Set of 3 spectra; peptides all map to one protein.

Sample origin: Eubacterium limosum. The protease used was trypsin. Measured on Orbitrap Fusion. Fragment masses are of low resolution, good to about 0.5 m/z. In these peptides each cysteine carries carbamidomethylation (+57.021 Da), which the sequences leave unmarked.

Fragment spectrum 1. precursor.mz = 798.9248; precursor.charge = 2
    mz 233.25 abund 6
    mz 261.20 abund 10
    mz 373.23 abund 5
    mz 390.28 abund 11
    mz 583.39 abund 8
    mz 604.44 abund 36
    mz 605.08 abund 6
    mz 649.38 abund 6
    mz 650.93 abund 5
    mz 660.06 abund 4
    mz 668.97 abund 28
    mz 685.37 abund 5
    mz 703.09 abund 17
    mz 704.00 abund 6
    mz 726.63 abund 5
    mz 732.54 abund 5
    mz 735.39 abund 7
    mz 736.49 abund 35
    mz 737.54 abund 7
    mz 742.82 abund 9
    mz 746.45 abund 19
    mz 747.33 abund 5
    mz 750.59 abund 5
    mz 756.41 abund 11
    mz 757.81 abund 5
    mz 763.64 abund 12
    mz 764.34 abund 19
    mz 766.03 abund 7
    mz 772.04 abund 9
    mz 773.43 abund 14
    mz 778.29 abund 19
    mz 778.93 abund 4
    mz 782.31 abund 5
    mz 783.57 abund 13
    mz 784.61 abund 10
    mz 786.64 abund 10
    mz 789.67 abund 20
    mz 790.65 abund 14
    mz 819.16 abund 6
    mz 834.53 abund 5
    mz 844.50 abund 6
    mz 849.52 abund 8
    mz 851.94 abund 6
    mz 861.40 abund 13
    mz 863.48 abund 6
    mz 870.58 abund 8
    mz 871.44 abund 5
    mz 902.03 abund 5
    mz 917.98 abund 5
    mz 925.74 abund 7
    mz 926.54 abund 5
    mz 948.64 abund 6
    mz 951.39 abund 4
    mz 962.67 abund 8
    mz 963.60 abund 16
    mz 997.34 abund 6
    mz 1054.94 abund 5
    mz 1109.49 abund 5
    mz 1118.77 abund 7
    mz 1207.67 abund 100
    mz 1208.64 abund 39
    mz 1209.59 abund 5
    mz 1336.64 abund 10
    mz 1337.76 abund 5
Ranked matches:
1. FLEPFNLSFEVVR 99%
What each peak is: y(10) = 1207.67; y(10) 13C = 1208.64; y(10)^2 = 604.44; y(6) = 736.49; y(11)^2 = 668.97; y(8) = 963.60; b(7) = 861.40; b(3) = 390.28; y(11) = 1336.64; b(2) = 261.20; y(7) = 849.52; y(6) 13C = 737.54; y(5) = 649.38; b(8) = 948.64; a(2) = 233.25; b(7)-NH3 = 844.50; y(11) 13C = 1337.76

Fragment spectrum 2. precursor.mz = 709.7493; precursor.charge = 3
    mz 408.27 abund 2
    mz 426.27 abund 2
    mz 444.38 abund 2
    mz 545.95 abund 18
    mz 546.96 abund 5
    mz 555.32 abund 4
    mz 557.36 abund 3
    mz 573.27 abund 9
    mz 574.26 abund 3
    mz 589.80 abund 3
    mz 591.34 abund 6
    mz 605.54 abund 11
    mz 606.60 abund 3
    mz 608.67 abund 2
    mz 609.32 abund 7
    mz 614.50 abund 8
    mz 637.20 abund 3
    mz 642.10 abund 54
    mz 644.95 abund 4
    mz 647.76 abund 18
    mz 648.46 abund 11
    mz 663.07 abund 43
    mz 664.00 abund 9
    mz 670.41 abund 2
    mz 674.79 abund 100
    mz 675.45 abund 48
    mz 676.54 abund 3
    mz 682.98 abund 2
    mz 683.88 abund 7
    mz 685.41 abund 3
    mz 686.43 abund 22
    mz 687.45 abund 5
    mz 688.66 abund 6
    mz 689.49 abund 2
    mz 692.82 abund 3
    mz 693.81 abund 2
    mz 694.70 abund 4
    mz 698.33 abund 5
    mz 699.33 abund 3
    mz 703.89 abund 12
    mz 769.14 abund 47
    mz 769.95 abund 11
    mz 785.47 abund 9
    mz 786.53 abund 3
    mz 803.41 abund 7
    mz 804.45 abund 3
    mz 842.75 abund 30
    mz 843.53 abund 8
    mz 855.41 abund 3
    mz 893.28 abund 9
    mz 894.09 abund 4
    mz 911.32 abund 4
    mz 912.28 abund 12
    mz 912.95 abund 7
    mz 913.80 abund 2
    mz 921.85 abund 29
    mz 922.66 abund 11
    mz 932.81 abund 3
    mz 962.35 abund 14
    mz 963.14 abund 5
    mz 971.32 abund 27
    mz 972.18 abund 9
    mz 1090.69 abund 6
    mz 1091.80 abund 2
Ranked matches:
1. SVVGTFIVPHPPIILPEVGR 99%
What each peak is: y(14)^2 = 769.14; y(12)^2 = 663.07; y(15)^2 = 842.75; y(17)^2 = 921.85; y(18)^2 = 971.32; b(7)-H2O = 686.43; y(18)^3 = 647.76; y(10)^2 = 545.95; y(11)-H2O^2 = 605.54; b(6)-H2O = 573.27; b(8)-H2O = 785.47; y(16)^2 = 893.28; y(11)^2 = 614.50; b(8) = 803.41; b(6) = 591.34; y(10) = 1090.69; b(7)-H2O 13C = 687.45; b(6)-H2O 13C = 574.26; b(8) 13C = 804.45; b(8)-H2O 13C = 786.53; y(5) = 557.36; y(6) = 670.41; b(5) = 444.38; b(5)-H2O = 426.27; y(10) 13C = 1091.80

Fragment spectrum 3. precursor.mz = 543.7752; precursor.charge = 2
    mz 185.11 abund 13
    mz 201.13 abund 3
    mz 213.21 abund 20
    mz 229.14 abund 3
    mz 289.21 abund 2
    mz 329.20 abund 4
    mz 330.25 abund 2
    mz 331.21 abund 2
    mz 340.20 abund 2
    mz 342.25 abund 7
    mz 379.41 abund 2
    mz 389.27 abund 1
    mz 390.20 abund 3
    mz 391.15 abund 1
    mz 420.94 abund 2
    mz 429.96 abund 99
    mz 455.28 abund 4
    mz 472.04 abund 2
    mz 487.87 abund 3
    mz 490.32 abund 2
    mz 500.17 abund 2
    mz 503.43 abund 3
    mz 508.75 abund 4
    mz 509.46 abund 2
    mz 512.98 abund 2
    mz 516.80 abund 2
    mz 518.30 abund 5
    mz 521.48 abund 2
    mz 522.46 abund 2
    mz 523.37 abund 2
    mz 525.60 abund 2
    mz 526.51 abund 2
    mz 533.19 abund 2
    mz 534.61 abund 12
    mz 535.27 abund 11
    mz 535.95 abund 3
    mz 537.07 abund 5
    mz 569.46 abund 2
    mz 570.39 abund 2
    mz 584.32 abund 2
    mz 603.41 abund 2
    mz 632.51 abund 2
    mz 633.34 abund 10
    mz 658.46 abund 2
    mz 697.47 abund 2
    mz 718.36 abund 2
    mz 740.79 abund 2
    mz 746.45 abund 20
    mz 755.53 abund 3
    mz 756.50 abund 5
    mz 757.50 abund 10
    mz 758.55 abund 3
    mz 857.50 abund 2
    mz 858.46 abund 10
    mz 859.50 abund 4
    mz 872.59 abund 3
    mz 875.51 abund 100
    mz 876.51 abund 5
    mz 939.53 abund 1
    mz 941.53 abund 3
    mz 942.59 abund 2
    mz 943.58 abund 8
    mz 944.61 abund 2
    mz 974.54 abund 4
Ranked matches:
1. DLPEELTNR 98%
What each peak is: y(7)^2 = 429.96; precursor-H2O^2 = 534.61; y(7) = 858.46; y(7) 13C = 859.50; b(4) = 455.28; y(3) = 390.20; a(2) = 201.13; b(2) = 229.14; y(4) = 503.43; b(6) = 697.47

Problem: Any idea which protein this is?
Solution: Extradiol ring-cleavage dioxygenase (B2M23_16975, A0AAC9W4N4).

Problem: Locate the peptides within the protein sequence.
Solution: SVVGTFIVPHPPIILPEVGR (2-21), FLEPFNLSFEVVR (128-140), DLPEELTNR (319-327).

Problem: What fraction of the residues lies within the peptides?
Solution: The coverage comes to 42 of 461 residues, or 9%.